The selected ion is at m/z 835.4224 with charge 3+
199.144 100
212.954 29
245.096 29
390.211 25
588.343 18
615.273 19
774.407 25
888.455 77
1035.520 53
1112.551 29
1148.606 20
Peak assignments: 199.144 -> b2, 888.455 -> y9, 1035.520 -> y10, 245.096 -> internal PM[Oxidation], 1112.551 -> b11, 774.407 -> y8, 390.211 -> y4, 1148.606 -> y11, 588.343 -> y6
Ranking: {"VVIGEGEKDNAPM[Oxidation]LFNGEVVGTGR": "90%"}
PTMs: oxidation on M13
Molecular formula: C107H174N30O37S
Theoretical neutral mass: 2503.2377 Da
Explained intensity: 89%
Cleavages seen: 8 of 23
Observed mass: 2503.245 Da
Stretches of unproven order: I3-A11, P12-M13, G17-E18, G21-R24

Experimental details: The biological material was derived from Microbacterium sp. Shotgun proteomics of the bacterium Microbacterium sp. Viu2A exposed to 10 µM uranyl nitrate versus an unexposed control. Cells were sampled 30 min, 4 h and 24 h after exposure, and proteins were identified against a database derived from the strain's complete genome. Proteins separated briefly by SDS-PAGE, excised as polyacrylamide bands, trypsin-digested; peptides analysed by nanoLC-MS/MS on a Q Exactive HF with a 180-min gradient. Sample conditions: strain: Viu2A. Protein cleavage by trypsin. For these measurements the instrument was Q Exactive HF.